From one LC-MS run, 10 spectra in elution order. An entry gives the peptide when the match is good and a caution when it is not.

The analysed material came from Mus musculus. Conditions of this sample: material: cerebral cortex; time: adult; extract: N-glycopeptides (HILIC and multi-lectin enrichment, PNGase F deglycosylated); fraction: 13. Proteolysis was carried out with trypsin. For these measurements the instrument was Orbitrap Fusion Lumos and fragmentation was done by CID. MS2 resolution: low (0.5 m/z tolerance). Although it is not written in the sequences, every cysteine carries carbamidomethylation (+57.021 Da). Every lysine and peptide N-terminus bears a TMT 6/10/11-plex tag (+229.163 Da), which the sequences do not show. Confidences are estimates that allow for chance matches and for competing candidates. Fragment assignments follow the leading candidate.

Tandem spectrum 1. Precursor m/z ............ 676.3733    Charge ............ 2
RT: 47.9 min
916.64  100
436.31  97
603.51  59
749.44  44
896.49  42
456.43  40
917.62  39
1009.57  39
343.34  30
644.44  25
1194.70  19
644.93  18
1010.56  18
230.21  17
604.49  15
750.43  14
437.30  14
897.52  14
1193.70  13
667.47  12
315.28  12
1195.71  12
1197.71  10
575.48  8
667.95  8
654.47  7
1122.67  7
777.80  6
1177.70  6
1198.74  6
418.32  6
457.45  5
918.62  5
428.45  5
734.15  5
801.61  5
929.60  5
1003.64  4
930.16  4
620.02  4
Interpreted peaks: a1 315.28; b1 343.34; y4-18 418.32; a2 428.45; y4 436.31; y4 13C 437.30; b2 456.43; b2 13C 457.45; a3 575.48; b3 603.51; b3 13C 604.49; precursor-18^2+ 667.47; y7 749.44; y7 13C 750.43; b5 801.61; y8 896.49; y8 13C 897.52; b6 916.64; b6 13C 917.62; b7 1003.64; y9 1009.57; y9 13C 1010.56; b9 1177.70
Possible identities:
1) LLFPTN(deam)SSSR [firm]

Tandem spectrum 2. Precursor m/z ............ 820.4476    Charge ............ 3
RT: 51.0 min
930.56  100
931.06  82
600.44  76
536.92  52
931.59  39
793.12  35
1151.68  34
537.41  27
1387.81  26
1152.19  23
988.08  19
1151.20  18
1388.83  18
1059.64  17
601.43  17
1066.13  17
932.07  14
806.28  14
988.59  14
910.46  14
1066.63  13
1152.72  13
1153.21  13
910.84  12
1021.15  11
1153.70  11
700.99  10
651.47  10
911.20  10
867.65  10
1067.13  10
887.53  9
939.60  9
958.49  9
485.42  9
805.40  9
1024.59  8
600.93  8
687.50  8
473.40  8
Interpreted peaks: b3 485.42; b6^2+ 536.92; b4 600.44; b7^2+ 600.93; b8^2+ 651.47; b9^2+ 700.99; y7 887.53; b13^2+ 911.20; y14^2+ 930.56; b14^2+ or b5-18 939.60; y8 958.49; y15^2+ 988.08; b15^2+ 1021.15; y9 1059.64; y17^2+ 1066.13; y12 1387.81; y12 13C 1388.83
Possible identities:
1) VGVN(deam)KN(deam)QTVTATFGYPFR [firm]
Organism: Mus musculus

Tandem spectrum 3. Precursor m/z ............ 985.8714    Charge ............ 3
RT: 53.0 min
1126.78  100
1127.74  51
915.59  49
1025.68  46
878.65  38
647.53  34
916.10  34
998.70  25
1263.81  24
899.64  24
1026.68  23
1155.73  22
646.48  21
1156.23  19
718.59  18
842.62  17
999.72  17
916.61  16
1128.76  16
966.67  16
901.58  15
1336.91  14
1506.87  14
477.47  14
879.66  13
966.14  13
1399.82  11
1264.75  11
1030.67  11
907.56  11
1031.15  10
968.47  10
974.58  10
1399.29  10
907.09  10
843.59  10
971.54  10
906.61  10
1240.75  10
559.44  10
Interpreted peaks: y2 477.47; b3 559.44; b4 646.48; y4 647.53; y5 718.59; b6 842.62; b6 13C 843.59; y6 878.65; y6 13C 879.66; b7 899.64; b15-18^2+ or y14-18^2+ 906.61; y14^2+ or b15^2+ 915.59; b16^2+ 966.14; b8 998.70; b8 13C 999.72; y7 1025.68; y7 13C 1026.68; b17-18^2+ 1030.67; y8 or b9 1126.78; y9 1263.81; y9 13C 1264.75; b11 1336.91; y11 1506.87
Possible identities:
1) N(deam)LTSPVGVQPILNEHTFCAGLTK [good]
Organism: Mus musculus

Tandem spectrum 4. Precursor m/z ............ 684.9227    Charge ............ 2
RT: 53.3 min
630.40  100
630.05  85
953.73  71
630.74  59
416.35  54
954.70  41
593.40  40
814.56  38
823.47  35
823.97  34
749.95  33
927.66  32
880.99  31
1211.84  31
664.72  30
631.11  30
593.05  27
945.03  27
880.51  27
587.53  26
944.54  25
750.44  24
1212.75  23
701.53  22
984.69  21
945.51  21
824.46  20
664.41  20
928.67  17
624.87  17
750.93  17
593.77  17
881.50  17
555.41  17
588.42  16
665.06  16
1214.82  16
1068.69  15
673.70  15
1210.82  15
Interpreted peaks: b2 416.35; y5 555.41; b4 588.42; b5 701.53; b6 814.56; b7 927.66; b7 13C 928.67; y9 953.73; y9 13C 954.70; b8 984.69; y10 1068.69
Possible identities:
1) AN(deam)ATLLLGPLR [firm]
Organism: Mus musculus

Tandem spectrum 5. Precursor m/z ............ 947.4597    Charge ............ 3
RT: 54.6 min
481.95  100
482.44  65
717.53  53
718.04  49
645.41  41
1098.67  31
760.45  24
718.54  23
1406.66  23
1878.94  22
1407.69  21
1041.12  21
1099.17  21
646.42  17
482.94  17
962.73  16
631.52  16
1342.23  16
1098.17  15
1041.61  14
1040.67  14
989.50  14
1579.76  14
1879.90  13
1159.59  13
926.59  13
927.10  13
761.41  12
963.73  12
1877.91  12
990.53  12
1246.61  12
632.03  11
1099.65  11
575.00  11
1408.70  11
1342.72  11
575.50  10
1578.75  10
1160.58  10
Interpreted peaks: b4^2+ 481.95; b5^2+ 575.00; b6^2+ 631.52; y5 645.41; y5 13C 646.42; b8^2+ or b2-17 717.53; y6 760.45; b4 962.73; b4 13C 963.73; y8 989.50; b14^2+ 1040.67; b15^2+ 1098.17; y10 1159.59; y10 13C 1160.58; y11 1246.61; y12 1406.66; y12 13C 1407.69; y14 1578.75; y16 1877.91
Possible identities:
1) FKLDWLGN(deam)CSGLNDDSYGYR at M+1 [good]
Organism: Mus musculus

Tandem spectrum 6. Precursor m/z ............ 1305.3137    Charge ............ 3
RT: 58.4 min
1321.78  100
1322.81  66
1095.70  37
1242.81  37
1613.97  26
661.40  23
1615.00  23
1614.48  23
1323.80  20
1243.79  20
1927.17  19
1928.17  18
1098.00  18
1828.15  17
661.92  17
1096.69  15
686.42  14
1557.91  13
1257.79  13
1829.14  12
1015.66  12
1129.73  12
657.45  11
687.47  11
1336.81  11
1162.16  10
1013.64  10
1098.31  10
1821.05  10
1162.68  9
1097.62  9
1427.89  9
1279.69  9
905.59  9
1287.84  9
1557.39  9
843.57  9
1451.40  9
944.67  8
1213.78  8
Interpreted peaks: b4 657.45; y9^2+ 661.40; b6 843.57; b16-18^2+ 905.59; b7 944.67; b8 1015.66; y7 1095.70; y7 13C 1096.69; b9 1129.73; b10 1242.81; b23-18^2+ 1287.84; y9 1321.78; y9 13C 1322.81; b12 1427.89; b14 1613.97; b16 1828.15; b16 13C 1829.14; b17 1927.17; b17 13C 1928.17
Possible identities:
1) QSIVN(deam)ATANLGQSVTLVCDADGFPEPTM(ox)SWTK at M+1 [good]
Organism: Mus musculus

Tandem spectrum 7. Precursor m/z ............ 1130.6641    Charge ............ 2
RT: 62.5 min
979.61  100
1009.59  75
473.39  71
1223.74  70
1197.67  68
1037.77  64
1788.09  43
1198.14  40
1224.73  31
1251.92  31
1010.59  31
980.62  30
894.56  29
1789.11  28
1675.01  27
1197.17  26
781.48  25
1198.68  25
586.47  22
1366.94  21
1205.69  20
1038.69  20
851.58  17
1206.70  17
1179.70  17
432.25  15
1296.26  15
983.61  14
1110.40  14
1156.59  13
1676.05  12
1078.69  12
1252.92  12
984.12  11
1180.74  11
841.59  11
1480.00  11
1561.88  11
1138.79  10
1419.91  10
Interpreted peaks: b2 432.25; y2 473.39; y3 586.47; b5 781.48; y6 841.59; b6 894.56; b7 1009.59; b7 13C 1010.59; y8 1037.77; y8 13C 1038.69; y9 1138.79; b9-18 1205.69; b9 1223.74; b9 13C 1224.73; y10 1251.92; y10 13C 1252.92; y11 1366.94; b11 1419.91; y12 1480.00; b13 1561.88; b14 1675.01; b14 13C 1676.05; b15 1788.09; b15 13C 1789.11
Possible identities:
1) SN(deam)YSVIDLTPVAAILPK [good]
Organism: Mus musculus

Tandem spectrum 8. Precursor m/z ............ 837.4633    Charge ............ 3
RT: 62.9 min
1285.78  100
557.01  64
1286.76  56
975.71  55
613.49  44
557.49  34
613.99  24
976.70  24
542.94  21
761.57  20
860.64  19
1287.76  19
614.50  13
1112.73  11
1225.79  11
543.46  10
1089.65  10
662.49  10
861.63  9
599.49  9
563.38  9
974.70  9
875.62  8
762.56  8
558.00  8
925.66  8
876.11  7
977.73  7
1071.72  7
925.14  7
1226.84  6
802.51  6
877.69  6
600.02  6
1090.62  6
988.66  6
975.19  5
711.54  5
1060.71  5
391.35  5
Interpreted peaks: y3 391.35; b8^2+ 557.01; y5 563.38; b9^2+ 613.49; y6 662.49; b11^2+ 711.54; b5 or y7 761.57; b6 or y8 860.64; b14^2+ or y16^2+ 875.62; b15^2+ 925.14; b16^2+ 974.70; b7 975.71; b7 13C 976.70; y9 988.66; b18^2+ 1060.71; y10-18 1071.72; y10 1089.65; y10 13C 1090.62; b8 or y20^2+ 1112.73; b9 1225.79; b9 13C 1226.84; y12 1285.78; y12 13C 1286.76
Possible identities:
1) GLLTFVDHLPVTQVVVGDTN(deam)R [good]
Organism: Mus musculus

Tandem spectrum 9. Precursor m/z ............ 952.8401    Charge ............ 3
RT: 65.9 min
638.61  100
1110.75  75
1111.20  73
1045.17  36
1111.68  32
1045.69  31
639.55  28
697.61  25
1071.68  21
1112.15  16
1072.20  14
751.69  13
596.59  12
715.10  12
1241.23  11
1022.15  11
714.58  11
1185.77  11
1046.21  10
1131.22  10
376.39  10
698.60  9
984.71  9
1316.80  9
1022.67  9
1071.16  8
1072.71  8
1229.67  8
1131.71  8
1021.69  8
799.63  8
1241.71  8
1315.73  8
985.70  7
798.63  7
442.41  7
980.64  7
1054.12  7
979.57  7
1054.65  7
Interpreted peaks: y1 376.39; y3 596.59; y4 697.61; y4 13C 698.60; b10^2+ 714.58; y7 984.71; b6 1021.69; b17-18^2+ 1071.16; y10 1315.73
Possible identities:
1) YIITWDHVVALSN(deam)ESTVTGYK at M+1 [tentative]

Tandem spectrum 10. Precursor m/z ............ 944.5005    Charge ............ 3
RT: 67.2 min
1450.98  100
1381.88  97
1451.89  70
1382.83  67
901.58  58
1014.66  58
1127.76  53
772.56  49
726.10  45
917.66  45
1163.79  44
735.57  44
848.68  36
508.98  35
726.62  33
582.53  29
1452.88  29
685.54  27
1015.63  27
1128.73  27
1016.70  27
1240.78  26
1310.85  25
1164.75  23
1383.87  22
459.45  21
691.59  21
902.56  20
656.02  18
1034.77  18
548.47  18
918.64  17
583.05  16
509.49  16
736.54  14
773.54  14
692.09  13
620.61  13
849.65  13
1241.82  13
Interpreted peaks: y5 548.47; b9^2+ 582.53; b4 620.61; b10^2+ 656.02; y6 685.54; b11^2+ 691.59; y13^2+ 726.10; b5 735.57; b5 13C 736.54; y7 772.56; y7 13C 773.54; b6 848.68; b6 13C 849.65; y8 901.58; y8 13C 902.56; b7-18 917.66; y9 1014.66; y9 13C 1015.63; b8 1034.77; y10 1127.76; y10 13C 1128.73; b9 1163.79; b9 13C 1164.75; y11 1240.78; y11 13C 1241.82; b10 1310.85; b11 1381.88; b11 13C 1382.83; y13 1450.98; y13 13C 1451.89
Possible identities:
1) ATAFN(deam)LSVEFAPIILLESHCAAAR [good]
Organism: Mus musculus